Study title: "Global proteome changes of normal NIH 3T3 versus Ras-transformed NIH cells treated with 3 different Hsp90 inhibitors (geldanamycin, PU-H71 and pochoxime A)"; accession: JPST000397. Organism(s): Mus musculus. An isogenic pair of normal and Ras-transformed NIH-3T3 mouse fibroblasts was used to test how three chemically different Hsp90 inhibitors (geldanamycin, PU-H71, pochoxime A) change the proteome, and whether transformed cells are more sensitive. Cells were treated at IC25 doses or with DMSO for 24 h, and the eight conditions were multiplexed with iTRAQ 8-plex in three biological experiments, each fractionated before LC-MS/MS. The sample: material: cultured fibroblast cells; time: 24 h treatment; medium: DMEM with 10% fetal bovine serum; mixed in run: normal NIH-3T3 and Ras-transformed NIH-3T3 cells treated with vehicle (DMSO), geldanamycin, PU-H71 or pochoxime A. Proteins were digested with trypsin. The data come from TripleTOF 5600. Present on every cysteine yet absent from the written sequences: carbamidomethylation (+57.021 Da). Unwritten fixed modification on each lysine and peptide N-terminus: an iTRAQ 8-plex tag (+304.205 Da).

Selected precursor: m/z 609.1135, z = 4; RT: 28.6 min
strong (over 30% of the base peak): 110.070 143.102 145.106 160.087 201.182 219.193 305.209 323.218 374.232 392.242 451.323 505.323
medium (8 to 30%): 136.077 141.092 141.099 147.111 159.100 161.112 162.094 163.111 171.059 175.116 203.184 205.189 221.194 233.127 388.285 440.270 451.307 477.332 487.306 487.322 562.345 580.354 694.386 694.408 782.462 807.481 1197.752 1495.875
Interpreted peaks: y1 (451.323), y2 (580.354), y3 (694.408), y4 (807.481), b1 (392.242), b2 (505.323), b5 (1197.752), y2-18 (562.345), b2-18 (487.322), b8-18 (1495.875), a2 (477.332), Y immonium (136.077), tag ion (305.209)
Hits:
- SLPYKQTSLLNEK (99%)
Formula: C89[13C]21H185N26[15N]3O31; Calculated monoisotopic mass: 2432.4407 Da; Error: -6.5 ppm; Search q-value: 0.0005; Source protein: Myoferlin (Myof, Q69ZN7); Species: Mus musculus; Observed mass: 2432.425 Da